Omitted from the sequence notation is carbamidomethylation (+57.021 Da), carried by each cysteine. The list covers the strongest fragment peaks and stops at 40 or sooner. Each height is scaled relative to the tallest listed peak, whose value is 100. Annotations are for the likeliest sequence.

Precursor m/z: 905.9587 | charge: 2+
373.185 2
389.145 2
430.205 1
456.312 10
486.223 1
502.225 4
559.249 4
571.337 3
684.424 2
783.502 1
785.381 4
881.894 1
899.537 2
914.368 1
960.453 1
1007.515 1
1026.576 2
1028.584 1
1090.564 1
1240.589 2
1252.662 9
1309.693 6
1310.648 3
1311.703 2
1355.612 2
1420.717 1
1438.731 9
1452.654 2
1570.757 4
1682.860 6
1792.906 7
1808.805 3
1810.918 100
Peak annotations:
  456.312 y4
  571.337 y5
  684.424 y6
  783.502 y7
  1026.576 y9
  1252.662 y11
  1309.693 y12
  1438.731 y13
  785.381 y14(2+)
  1682.860 y15
  373.185 b4
  502.225 b5
  559.249 b6
  914.368 b9
  1240.589 b12
  1355.612 b13
  1452.654 b14
  1420.717 y13-H2O
  1810.918 prec
Possible sequences:
#1 GAIMEGPEENVLDPLVK [0.99]
Mods: none
Formula: C79H131N19O27S
Theoretical neutral mass: 1809.9183 Da
Precursor error: -8.5 ppm
Backbone bonds with an ion: 12 of 16
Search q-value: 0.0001
Observed mass: 1809.903 Da
Specificity: one end was not made by the enzyme

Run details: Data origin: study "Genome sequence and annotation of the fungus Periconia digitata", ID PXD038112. The sample was prepared from Periconia digitata. Experimental condition: strain: Y3 (CNCM I-4278); material: mycelium. Proteolysis: trypsin. Instrument | timsTOF Pro.